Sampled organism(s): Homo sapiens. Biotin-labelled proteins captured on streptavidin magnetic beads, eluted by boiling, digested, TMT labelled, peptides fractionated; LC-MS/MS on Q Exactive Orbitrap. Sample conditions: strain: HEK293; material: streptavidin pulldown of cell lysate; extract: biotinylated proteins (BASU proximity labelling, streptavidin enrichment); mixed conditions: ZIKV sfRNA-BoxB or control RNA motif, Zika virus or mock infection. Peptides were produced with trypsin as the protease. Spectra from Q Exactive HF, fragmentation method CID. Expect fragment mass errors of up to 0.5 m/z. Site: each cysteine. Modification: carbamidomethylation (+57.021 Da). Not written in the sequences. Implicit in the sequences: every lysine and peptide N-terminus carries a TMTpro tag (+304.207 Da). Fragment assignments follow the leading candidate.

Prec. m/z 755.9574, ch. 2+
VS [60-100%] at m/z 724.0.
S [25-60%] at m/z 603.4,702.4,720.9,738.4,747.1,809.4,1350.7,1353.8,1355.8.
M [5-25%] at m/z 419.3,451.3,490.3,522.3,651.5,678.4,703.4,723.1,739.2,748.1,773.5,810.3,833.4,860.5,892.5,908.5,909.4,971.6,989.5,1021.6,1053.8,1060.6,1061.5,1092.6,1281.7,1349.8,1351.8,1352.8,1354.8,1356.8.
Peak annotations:
419.3  b1+
451.3  y1+
490.3  b2+
522.3  y2+
603.4  b3+
651.5  y3+
702.4  b4+
703.4  b4+ 13C
738.4  y4+
739.2  y4+ 13C
747.1  p-H2O++
773.5  b5+
809.4  y5+
810.3  y5+ 13C
860.5  b6+
908.5  y6+
909.4  y6+ 13C
971.6  b7-H2O+
989.5  b7+
1021.6  y7+
1060.6  b8+
1061.5  b8+ 13C
1092.6  y8+
Ranking:
  NALVASEAK (prob. 99%)
Modified residues: only the fixed ones
Monoisotopic mass: 1509.9012 Da
Precursor error: -0.6 ppm
Share of listed intensity explained: 53%
Taxon: Homo sapiens
Neutral mass: 1509.900 Da
Stretches of unproven order: none